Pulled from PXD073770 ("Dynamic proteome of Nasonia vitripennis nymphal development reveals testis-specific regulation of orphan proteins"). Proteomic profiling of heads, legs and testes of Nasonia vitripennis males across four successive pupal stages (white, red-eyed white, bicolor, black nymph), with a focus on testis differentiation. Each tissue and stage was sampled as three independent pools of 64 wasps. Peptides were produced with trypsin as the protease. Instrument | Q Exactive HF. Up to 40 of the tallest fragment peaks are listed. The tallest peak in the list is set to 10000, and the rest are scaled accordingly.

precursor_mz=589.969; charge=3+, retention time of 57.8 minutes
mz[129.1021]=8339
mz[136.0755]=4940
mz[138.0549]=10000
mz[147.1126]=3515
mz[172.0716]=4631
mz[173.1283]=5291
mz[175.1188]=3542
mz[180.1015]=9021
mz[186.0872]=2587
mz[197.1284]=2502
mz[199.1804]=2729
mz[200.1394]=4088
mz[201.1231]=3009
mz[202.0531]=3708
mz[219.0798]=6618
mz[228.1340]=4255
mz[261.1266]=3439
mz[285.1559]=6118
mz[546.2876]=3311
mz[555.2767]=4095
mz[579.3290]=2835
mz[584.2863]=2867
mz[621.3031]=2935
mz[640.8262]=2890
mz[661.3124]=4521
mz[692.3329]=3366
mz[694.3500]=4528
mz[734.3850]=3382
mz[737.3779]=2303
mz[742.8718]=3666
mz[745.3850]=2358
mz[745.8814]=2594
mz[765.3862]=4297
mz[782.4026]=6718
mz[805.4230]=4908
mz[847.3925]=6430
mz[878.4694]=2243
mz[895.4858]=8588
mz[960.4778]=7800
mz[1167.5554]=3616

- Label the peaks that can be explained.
  y(1) = 175.12, b(2)-CH4SO = 197.13, b(2) = 261.13, y(4) = 579.33, y(10)++ = 584.29, y(11)++ = 640.83, y(5) = 694.35, y(13)-H2O++ = 745.39, y(13)-NH3++ = 745.88, y(6) = 765.39, y(7) = 878.47, y(10) = 1167.56

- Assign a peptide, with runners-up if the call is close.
  LM(ox)QVLSSDLADFKER
Match confidence: 0.99
Another precursor seems to contribute: AM(ox)LWDLNDGK [z=2] - y(1) = 147.11, b(2) = 219.08, y(5) = 546.29, y(6) = 661.31, y(7) = 847.39, y(8) = 960.48